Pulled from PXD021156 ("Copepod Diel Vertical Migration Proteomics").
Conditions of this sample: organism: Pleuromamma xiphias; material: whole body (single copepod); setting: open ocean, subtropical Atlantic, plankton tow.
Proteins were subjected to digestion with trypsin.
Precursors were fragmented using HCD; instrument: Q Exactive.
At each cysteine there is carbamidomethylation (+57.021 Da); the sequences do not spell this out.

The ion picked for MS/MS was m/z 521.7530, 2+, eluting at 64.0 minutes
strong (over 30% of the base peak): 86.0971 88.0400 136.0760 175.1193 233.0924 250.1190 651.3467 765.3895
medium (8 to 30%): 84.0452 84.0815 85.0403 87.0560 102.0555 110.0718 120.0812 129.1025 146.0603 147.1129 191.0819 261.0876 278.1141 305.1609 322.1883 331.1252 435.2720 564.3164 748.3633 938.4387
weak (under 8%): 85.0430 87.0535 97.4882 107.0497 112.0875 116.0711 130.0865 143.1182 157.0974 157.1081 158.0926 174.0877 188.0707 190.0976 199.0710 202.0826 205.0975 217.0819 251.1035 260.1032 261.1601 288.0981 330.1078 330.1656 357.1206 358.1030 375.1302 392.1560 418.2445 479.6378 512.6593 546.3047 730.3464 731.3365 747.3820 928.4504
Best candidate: NYNSELFR
Confidence in the match: almost certain, 99%
Also possible: none
Modifications: none
Elemental formula: C46H67N13O15
Calculated monoisotopic mass: 1041.4880 Da
Error: +3.3 ppm
Backbone bonds with an ion: 7 of 7
Neutral mass: 1041.491 Da
Order not fixed by the main ion series: none
Marked peaks: imm E-H2O (84.0452), imm L/I (86.0971), a1+ (87.0560), imm E (102.0555), imm R-NH3 (112.0875), imm F (120.0812), imm Y (136.0760), y1-H2O+ (157.1081), y1-NH3+ (158.0926), internal-NS-CO (174.0877), y1+ (175.1193), internal-SE-H2O (199.0710), internal-NS (202.0826), internal-SE (217.0819), a2+ (250.1190), b2-H2O+ (260.1032), b2-NH3+ (261.0876), internal-LF (261.1601), b2+ (278.1141), y2-NH3+ (305.1609), y2+ (322.1883), internal-SEL (330.1656), internal-NSE (331.1252), b3-NH3+ (375.1302), b3+ (392.1560), y3-NH3+ (418.2445), y3+ (435.2720), y4-H2O+ (546.3047), y4+ (564.3164), y5+ (651.3467), y6-H2O+ (747.3820), y6-NH3+ (748.3633), y6+ (765.3895), y7+ (928.4504)